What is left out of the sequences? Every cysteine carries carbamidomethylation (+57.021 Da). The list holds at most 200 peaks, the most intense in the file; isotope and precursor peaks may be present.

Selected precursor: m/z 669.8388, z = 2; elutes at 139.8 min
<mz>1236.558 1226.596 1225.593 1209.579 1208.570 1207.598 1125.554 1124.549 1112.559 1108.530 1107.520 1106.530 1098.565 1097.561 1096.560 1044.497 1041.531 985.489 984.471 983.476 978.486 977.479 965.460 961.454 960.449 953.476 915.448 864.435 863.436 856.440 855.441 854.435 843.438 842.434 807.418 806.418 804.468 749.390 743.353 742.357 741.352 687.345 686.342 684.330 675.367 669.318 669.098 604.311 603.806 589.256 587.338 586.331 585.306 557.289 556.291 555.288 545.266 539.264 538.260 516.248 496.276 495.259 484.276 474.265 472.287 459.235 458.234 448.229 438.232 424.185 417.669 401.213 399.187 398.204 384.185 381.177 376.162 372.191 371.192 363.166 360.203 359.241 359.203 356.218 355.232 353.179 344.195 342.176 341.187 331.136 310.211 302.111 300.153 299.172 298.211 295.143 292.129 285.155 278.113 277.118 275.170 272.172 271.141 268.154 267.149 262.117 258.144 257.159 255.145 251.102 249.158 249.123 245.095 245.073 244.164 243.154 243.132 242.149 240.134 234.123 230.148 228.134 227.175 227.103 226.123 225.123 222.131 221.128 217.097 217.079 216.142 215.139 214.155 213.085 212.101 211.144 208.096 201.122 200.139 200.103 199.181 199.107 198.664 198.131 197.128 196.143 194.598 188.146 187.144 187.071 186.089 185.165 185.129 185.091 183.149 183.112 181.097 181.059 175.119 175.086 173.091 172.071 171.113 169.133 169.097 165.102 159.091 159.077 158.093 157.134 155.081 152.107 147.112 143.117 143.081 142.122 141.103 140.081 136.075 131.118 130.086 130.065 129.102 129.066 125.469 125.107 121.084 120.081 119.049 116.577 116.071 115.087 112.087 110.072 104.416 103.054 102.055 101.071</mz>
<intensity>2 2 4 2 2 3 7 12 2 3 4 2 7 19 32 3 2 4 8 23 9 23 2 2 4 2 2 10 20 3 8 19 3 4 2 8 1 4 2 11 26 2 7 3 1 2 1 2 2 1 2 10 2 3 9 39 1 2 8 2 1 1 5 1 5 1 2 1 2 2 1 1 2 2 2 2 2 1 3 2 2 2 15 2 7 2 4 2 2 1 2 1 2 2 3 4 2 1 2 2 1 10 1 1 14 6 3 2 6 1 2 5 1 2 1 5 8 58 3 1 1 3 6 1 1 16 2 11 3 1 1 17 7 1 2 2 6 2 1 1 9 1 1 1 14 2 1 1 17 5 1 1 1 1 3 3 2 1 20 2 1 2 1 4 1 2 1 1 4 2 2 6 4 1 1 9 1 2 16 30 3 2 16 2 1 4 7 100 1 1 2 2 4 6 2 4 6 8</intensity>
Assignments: 175.119 (y1 +R) | 272.172 (y2 +P) | 359.203 (y3 +S) | 472.287 (y4 +I) | 586.331 (y5 +N) | 749.390 (y6 +Y) | 806.418 (y7 +G) | 863.436 (y8 +G) | 977.479 (y9 +N) | 1124.549 (y10 +F) | 1225.593 (y11 +T) | 215.139 (b2 +LT) | 158.093 (y1-17) | 255.145 (y2-17) | 342.176 (y3-17) | 960.449 (y9-17) | 1106.530 (y10-18) | 1107.520 (y10-17) | 1208.570 (y11-17) | 197.128 (b2-18) | 344.195 (b3-18) | 458.234 (b4-18) | 516.248 (b5-17) | 187.144 (a2) | 278.113 (internal GGY) | 363.166 (internal TFN) | 376.162 (internal FNGG) | 112.087 (imm(R-17)) | 120.081 (imm(F)) | 136.075 (imm(Y)) | 121.084 (imm(F) isotope) | 188.146 (a2 isotope) | 198.131 (b2-18 isotope) | 216.142 (b2 isotope) | 360.203 (y3 isotope) | 459.235 (b4-18 isotope) | 587.338 (y5 isotope) | 807.418 (y7 isotope) | 864.435 (y8 isotope) | 961.454 (y9-17 isotope) | 978.486 (y9 isotope) | 1108.530 (y10-17 isotope) | 1125.554 (y10 isotope) | 1209.579 (y11-17 isotope) | 1226.596 (y11 isotope)
Proposed peptide: LTFNGGYNISPR
Assignment confidence: fairly confident
Mods: none | Elemental formula: C60H91N17O18 | Calculated monoisotopic mass: 1337.6728 Da | Precursor error: -7.3 ppm | Cleavages seen: 11 of 11 | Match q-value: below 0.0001 | Protein: Tol-Pal system protein TolB (tolB, Q7WFN4) | Species: Bordetella bronchiseptica | Measured neutral mass: 1337.663 Da
Another precursor seems to contribute: LQIELGEPGPER, charge 2, m/z 669.36; its peaks: 242.149 (b2) | 355.232 (b3) | 401.213 (y3) | 484.276 (b4) | 555.288 (y5) | 684.330 (y6) | 741.352 (y7) | 854.435 (y8) | 983.476 (y9) | 1096.560 (y10)

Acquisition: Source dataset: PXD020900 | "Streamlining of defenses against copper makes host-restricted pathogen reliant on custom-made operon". In terms of species, the sample is from Bordetella bronchiseptica. Digestion protease: trypsin. Measurements were performed with Q Exactive as the instrument.